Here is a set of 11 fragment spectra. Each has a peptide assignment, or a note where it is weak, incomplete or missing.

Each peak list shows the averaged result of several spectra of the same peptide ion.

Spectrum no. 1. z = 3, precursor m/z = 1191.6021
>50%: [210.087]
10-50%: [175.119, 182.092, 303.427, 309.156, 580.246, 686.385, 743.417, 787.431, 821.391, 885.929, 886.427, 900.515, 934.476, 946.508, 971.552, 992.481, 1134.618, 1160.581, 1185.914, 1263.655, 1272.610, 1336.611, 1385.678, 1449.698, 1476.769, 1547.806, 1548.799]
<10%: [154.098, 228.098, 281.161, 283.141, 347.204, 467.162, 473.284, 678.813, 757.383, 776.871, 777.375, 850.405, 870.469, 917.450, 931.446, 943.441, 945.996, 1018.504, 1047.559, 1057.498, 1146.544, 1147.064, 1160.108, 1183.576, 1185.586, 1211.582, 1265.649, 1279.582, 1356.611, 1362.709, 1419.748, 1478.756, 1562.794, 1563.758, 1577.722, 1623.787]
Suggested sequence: TQHTVGAQNIRTMAM(ox)IQLLLGNM(ox)GM(ox)AGGGVNALR
Confidence: 0.50
Runners-up: TQHTVGAQNIRTM(ox)AMIQLLLGNM(ox)GM(ox)AGGGVNALR, probability 0.35
The doubt is over which residue is modified.
Matched peaks for the leading candidate:
175.119 y1
473.284 y4
743.417 y8
1018.504 y11
1279.582 y13
1336.611 y14
1449.698 y15
1562.794 y16
1272.610 y14-CH4SO

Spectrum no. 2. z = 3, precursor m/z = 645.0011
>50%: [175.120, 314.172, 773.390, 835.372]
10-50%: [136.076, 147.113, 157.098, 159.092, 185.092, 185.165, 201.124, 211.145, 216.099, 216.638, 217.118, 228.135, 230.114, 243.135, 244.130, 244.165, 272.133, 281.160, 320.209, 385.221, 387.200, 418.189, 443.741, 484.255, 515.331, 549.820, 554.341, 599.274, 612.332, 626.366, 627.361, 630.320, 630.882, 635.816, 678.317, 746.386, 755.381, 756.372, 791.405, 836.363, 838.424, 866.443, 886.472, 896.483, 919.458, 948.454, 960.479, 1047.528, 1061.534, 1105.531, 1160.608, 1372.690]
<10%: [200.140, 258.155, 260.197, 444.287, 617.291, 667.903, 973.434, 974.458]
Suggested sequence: TRGYGGQDIVLPDETRR
Confidence: 0.99
Matched peaks:
175.120 y1
216.638 y3++
281.160 y4++
773.390 y6
387.200 y6++
886.472 y7
443.741 y7++
549.820 y9++
838.424 y15++
258.155 b2
835.372 b8
418.189 b8++
948.454 b9
1047.528 b10
1160.608 b11
1372.690 b13
755.381 y6-H2O
756.372 y6-NH3
211.145 internal LP
599.274 internal PDETR
136.076 imm. Y
836.363 b8 isotope

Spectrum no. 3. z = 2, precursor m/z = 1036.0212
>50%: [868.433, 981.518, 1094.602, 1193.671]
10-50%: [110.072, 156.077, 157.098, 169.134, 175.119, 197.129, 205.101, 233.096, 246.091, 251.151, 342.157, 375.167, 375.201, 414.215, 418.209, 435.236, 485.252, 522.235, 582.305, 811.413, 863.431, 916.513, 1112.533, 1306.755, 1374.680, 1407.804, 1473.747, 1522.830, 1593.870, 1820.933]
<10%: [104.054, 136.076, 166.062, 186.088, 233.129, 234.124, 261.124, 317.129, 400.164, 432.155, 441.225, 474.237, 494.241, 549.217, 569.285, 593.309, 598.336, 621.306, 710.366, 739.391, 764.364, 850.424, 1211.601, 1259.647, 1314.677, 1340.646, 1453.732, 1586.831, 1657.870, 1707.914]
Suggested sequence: TMMNADTLVLLGTQFPYR
Confidence: 0.99
Matched peaks:
175.119 y1
435.236 y3
582.305 y4
710.366 y5
811.413 y6
868.433 y7
981.518 y8
1094.602 y9
1193.671 y10
1306.755 y11
1407.804 y12
1522.830 y13
1593.870 y14
1707.914 y15
233.096 b2
549.217 b5
418.209 y3-NH3
850.424 y7-H2O
1820.933 y16-H2O
205.101 a2
186.088 internal NA
233.129 internal PY-CO
246.091 internal MN
261.124 internal PY
317.129 internal MNA
432.155 internal MNAD
474.237 internal TQFP
104.054 imm. M
136.076 imm. Y

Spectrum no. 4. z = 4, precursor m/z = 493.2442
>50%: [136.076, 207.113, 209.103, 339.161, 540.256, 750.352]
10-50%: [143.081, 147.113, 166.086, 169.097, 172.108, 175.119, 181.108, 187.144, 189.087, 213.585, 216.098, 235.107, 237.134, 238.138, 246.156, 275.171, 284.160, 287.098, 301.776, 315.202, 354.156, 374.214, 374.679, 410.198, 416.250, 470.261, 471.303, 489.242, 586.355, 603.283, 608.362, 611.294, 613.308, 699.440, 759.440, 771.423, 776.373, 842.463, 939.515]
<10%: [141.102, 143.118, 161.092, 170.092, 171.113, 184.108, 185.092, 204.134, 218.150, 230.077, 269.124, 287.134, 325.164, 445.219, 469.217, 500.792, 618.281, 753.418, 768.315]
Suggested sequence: TSIPSQGDNMPAYHARPK
Confidence: 0.90
Matched peaks:
147.113 y1
471.303 y4
608.362 y5
771.423 y6
842.463 y7
939.515 y8
470.261 y8++
189.087 b2
284.160 b3-H2O
161.092 a2
287.098 internal GDN
469.217 internal PAYH
540.256 internal PAYHA
136.076 imm. Y

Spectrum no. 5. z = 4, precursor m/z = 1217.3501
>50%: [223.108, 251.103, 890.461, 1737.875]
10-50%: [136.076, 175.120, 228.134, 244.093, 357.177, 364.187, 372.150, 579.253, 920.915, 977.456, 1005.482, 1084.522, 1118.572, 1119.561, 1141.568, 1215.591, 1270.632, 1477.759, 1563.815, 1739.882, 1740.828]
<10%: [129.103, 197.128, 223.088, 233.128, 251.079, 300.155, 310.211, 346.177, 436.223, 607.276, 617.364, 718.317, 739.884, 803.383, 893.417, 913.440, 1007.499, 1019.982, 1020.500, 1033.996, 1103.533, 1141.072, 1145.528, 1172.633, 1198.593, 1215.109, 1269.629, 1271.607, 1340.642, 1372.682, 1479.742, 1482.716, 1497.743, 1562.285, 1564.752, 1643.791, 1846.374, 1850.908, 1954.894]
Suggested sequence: SYLN(deam)EQLTLLYQDYGAHISVQPSQHEIPYPYVIDGSELTLDR
Confidence: 0.60
Runners-up: SYLNEQLTLLYQDYGAHISVQPSQ(deam)HEIPYPYVIDGSELTLDR, probability 0.20; SYLNEQLTLLYQDYGAHISVQ(deam)PSQHEIPYPYVIDGSELTLDR, probability 0.05
The doubt is over which residue is modified.
Matched peaks for the leading candidate:
175.120 y1
617.364 y5
890.461 y8
1005.482 y9
1118.572 y10
1477.759 y13
1737.875 y15
1215.109 y21++
251.103 b2
364.187 b3
1564.752 b41+++
1270.632 y22-NH3++
346.177 b3-H2O
223.108 a2
228.134 internal VQ
244.093 internal QD
579.253 internal PSQHE
136.076 imm. Y
1119.561 y10 isotope

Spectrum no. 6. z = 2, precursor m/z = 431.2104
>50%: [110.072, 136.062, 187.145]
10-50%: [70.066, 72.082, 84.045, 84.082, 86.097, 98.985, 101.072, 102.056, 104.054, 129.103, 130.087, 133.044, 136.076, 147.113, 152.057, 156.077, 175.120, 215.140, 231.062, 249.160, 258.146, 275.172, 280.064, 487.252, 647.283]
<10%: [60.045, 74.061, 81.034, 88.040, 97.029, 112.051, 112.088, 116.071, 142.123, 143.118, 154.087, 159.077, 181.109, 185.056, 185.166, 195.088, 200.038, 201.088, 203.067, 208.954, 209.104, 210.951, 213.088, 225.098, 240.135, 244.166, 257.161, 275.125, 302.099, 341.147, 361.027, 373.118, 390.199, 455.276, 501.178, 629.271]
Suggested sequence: TIC(cam)PDQK
Confidence: 0.99
Matched peaks:
147.113 y1
275.172 y2
390.199 y3
487.252 y4
647.283 y5
215.140 b2
129.103 y1-H2O
130.087 y1-NH3
257.161 y2-H2O
258.146 y2-NH3
629.271 y5-H2O
74.061 a1
187.145 a2
341.147 internal PDQ
373.118 internal C(cam)PD
501.178 internal C(cam)PDQ
70.066 imm. P
84.045 imm. Q-NH3
84.082 imm. K-NH3
86.097 imm. L/I
88.040 imm. D
101.072 imm. Q
133.044 imm. C(cam)

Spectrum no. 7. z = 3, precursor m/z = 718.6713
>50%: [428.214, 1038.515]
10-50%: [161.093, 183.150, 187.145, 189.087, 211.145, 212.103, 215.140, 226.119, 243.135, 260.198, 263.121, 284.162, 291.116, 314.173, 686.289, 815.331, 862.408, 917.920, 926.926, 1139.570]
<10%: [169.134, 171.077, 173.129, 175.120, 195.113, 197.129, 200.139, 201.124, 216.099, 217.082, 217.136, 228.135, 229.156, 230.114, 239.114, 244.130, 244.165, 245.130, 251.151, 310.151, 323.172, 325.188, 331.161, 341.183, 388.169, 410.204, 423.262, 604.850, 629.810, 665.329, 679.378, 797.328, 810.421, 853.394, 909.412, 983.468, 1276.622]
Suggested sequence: STIENFDAHTPMMQQYLK
Confidence: 0.99
Matched peaks:
260.198 y2
423.262 y3
679.378 y5
810.421 y6
1038.515 y8
1139.570 y9
1276.622 y10
862.408 y14++
926.926 y15++
983.468 y16++
189.087 b2
629.810 y10-H2O++
665.329 y11-H2O++
853.394 y14-H2O++
917.920 y15-H2O++
171.077 b2-H2O
284.162 b3-H2O
161.093 a2
310.151 internal AHT
388.169 internal MQQ

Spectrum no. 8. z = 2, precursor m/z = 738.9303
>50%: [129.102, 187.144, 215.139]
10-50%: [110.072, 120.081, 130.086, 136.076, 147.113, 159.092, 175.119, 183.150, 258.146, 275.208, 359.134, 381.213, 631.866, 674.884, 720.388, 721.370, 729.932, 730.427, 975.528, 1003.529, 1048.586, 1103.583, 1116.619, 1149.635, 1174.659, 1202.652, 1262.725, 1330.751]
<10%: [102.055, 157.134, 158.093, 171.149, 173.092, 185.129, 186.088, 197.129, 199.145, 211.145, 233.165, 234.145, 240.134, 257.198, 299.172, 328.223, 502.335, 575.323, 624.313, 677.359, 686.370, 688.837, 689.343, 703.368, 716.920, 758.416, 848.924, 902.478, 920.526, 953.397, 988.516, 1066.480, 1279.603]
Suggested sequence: TLLTQFRDQVKK
Confidence: 0.99
Matched peaks:
147.113 y1
275.208 y2
502.335 y4
920.526 y7
1048.586 y8
1149.635 y9
575.323 y9++
1262.725 y10
631.866 y10++
215.139 b2
328.223 b3
975.528 b8
1103.583 b9
1202.652 b10
1330.751 b11
129.102 y1-H2O
130.086 y1-NH3
257.198 y2-H2O
197.129 b2-H2O
187.144 a2
1174.659 a10
729.932 prec-H2O++
120.081 imm. F
730.427 prec-H2O++ isotope

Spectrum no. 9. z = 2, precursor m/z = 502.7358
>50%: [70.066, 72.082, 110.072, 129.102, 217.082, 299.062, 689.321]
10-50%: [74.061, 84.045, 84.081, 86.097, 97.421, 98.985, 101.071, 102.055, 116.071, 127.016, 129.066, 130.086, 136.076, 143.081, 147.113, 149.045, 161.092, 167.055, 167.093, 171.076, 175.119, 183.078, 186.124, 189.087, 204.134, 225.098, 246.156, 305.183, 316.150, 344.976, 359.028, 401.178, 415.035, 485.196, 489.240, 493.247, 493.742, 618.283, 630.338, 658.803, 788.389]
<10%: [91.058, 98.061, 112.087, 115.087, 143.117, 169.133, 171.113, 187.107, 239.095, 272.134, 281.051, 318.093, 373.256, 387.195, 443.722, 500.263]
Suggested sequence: TDVAENEAR
Confidence: 0.99
Matched peaks:
175.119 y1
246.156 y2
489.240 y4
618.283 y5
689.321 y6
788.389 y7
217.082 b2
316.150 b3
74.061 a1
189.087 a2
72.082 imm. V
84.045 imm. E-H2O
102.055 imm. E
112.087 imm. R-NH3

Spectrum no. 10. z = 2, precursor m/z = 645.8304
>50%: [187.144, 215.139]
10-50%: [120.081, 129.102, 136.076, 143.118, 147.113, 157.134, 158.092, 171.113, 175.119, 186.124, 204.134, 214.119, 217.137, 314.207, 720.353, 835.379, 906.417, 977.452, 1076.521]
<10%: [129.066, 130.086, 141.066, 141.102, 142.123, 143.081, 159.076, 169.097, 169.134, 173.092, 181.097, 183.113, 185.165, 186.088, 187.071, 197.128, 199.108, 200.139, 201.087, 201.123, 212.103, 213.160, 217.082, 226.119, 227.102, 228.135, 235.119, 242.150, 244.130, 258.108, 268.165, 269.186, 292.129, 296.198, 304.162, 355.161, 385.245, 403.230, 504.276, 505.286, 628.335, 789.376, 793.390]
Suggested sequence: TLVAADSETVER
Confidence: 0.99
Matched peaks:
175.119 y1
304.162 y2
403.230 y3
504.276 y4
720.353 y6
835.379 y7
906.417 y8
977.452 y9
1076.521 y10
215.139 b2
314.207 b3
385.245 b4
158.092 y1-NH3
197.128 b2-H2O
296.198 b3-H2O
187.144 a2
143.081 internal AA
143.118 internal VA-CO
159.076 internal AD-CO
171.113 internal VA
183.113 internal TV-H2O
185.165 internal LV-CO
187.071 internal AD
201.123 internal TV
213.160 internal LV
217.082 internal SE
242.150 internal VAA
258.108 internal AAD
505.286 y4 isotope

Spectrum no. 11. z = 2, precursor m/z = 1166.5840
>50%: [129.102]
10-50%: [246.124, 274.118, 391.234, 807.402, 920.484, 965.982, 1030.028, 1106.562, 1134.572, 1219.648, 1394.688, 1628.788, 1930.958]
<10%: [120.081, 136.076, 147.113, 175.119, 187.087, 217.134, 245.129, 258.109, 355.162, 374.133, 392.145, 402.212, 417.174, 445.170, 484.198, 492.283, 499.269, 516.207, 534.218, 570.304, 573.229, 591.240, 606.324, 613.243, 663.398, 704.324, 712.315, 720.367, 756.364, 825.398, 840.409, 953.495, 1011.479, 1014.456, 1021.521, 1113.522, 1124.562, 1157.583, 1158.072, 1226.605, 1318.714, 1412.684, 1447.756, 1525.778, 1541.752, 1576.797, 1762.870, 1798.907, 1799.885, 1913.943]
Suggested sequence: SWKPAGEEEVLWLSNNTPFK
Confidence: 0.99
Matched peaks:
147.113 y1
391.234 y3
492.283 y4
606.324 y5
720.367 y6
807.402 y7
920.484 y8
1106.562 y9
1219.648 y10
1318.714 y11
1447.756 y12
1576.797 y13
1762.870 y15
1930.958 y17
965.982 y17++
1030.028 y18++
274.118 b2
402.212 b3
499.269 b4
570.304 b5
756.364 b7
1014.456 b9
1113.522 b10
1226.605 b11
1412.684 b12
1525.778 b13
129.102 y1-H2O
1913.943 y17-NH3
1021.521 y18-NH3++
1011.479 b18-NH3++
246.124 a2
1157.583 prec-H2O++
1158.072 prec-NH3++
217.134 internal PF-CO
245.129 internal PF
258.109 internal AGE
355.162 internal PAGE
417.174 internal SNNT
484.198 internal PAGEE
613.243 internal PAGEEE
120.081 imm. F

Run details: The sample derives from Escherichia coli. MS/MS fragmentation: HCD.